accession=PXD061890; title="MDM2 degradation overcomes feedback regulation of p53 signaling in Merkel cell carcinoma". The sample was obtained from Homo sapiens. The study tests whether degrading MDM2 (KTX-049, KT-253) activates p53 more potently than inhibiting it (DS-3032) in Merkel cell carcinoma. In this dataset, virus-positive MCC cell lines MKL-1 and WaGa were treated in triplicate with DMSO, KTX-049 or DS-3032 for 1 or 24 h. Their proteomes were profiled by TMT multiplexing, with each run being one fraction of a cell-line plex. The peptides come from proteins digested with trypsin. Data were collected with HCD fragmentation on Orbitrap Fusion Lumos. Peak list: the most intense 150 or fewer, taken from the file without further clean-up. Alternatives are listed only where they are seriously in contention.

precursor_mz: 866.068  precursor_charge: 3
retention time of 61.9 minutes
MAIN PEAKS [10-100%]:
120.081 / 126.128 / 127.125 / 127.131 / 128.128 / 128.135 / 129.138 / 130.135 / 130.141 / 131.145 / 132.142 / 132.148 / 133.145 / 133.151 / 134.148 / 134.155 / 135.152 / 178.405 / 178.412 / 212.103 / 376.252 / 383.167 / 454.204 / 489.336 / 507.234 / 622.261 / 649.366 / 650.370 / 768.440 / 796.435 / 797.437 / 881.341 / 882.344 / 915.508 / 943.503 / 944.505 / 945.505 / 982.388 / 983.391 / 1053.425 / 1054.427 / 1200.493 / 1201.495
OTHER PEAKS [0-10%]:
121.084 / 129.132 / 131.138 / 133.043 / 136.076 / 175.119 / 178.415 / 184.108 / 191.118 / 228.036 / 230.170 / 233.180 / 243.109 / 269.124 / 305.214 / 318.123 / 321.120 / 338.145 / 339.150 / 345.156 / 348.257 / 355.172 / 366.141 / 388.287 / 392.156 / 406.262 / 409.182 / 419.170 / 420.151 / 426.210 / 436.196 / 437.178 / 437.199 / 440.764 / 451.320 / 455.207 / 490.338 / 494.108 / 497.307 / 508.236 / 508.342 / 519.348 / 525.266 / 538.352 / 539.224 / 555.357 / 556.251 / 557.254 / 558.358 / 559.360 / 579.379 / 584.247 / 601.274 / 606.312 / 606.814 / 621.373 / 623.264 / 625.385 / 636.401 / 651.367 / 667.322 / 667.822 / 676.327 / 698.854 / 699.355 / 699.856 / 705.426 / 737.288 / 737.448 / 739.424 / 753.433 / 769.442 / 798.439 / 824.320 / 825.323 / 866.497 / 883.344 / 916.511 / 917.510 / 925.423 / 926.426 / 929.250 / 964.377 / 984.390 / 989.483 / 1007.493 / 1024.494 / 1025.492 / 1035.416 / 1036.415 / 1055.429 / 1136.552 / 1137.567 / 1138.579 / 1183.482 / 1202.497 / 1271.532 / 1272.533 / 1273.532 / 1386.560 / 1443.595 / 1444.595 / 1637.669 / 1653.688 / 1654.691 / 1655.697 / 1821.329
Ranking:
- [TMTpro]-AIC[Carbamidomethyl]FFPNGNAFATGSDDATC[Carbamidomethyl]R [99%]
Mods: a TMTpro tag on the N-terminus, carbamidomethylation on C3 and carbamidomethylation on C20 | Elemental formula: C105[13C]7H167N29[15N]2O36S2 | Monoisotopic mass: 2595.1807 Da | Share of listed intensity explained: 71% | Cleavages seen: 16 of 20 | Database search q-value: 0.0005 | Specificity: one end was not made by the enzyme
Labelled peaks:
  120.08 imm. F
  943.50 b_5
  796.44 b_4
  944.51 b_5 13C
  649.37 b_3
  1053.43 y_10
  797.44 b_4 13C
  982.39 y_9
  1054.43 y_10 13C
  881.34 y_8
  489.34 b_2
  983.39 y_9 13C
  507.23 y_4
  376.25 b_1
  945.51 b_5 13C2
  1201.50 y_11 13C
  132.15 reporter
  454.20 PNGNA internal
  1200.49 y_11
  133.15 reporter
  622.26 y_5
  882.34 y_8 13C
  135.15 reporter
  650.37 b_3 13C
  133.15 reporter
  915.51 a_5
  127.13 reporter
  132.14 reporter
  128.14 reporter
  128.13 reporter
  126.13 reporter
  130.14 reporter
  383.17 PNGN internal
  134.15 reporter
  130.14 reporter
  134.16 reporter
  131.15 reporter
  768.44 a_4
  212.10 PN internal
  129.14 reporter
  127.13 reporter
  916.51 a_5 13C
  129.13 reporter
  131.14 reporter
  984.39 y_9 13C2
  798.44 b_4 13C2
  1055.43 y_10 13C2
  175.12 y_1
  1202.50 y_11 13C2
  269.12 PNG internal
  1272.53 y_12 13C
  305.21 tag ion
  508.24 y_4 13C
  623.26 y_5 13C
  490.34 b_2 13C
  825.32 y_7 13C
  824.32 y_7
  621.37 a_3
  436.20 y_3
  737.29 y_6
  1271.53 y_12
  121.08 imm. F 13C
  883.34 y_8 13C2
  769.44 a_4 13C
  455.21 PNGNA internal 13C
  1273.53 y_12 13C2
  318.12 y_2-17
  601.27 PNGNAF internal
  133.04 imm. C(cam)
  348.26 a_1
  917.51 a_5 13C2
  184.11 PN-28 internal
  1035.42 y_10-18
  1653.69 y_16
  419.17 y_3-17
  964.38 y_9-18
  243.11 GNA internal
  437.20 y_3 13C